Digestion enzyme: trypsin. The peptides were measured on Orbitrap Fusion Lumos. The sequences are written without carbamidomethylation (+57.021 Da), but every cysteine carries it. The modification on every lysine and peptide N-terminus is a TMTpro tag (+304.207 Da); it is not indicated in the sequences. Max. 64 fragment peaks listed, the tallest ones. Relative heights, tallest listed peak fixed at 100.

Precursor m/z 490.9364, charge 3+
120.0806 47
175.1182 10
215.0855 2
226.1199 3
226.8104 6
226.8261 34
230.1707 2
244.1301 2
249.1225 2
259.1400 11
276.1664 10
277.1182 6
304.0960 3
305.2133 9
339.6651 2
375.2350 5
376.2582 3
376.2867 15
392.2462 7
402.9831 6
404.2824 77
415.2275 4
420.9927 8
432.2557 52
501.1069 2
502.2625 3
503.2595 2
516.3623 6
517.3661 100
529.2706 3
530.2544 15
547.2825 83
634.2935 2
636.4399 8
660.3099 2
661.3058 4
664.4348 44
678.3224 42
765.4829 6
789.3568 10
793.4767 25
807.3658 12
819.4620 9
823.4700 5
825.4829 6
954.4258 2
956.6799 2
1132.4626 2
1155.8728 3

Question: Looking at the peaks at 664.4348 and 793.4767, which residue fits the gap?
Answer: The spacing comes out at 129.0419. That corresponds to glutamate (E), residue mass 129.0426.

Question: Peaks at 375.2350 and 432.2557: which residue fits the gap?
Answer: The gap equals 57.0207 and corresponds to glycine (G), which has a residue mass of 57.0215.

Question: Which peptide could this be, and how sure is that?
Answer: VLFEMN(+0.98)GVTR
Assignment confidence: secure, 99%
Could also be: none

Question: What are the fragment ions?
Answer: 175.12 y1+, 276.17 y2+, 375.24 y3+, 432.26 y4+, 547.28 y5+, 678.32 y6+, 339.67 y6++, 807.37 y7+, 954.43 y8+, 404.28 b1+, 517.37 b2+, 664.43 b3+, 793.48 b4+, 259.14 y2-NH3+, 415.23 y4-NH3+, 529.27 y5-H2O+, 530.25 y5-NH3+, 660.31 y6-H2O+, 789.36 y7-H2O+, 376.29 a1+, 636.44 a3+, 765.48 a4+, 249.12 internal-FE-CO, 277.12 internal-FE, 304.10 internal-MN(+0.98)G, 120.08 immonium F, 305.21 tag ion

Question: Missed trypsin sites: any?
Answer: Zero.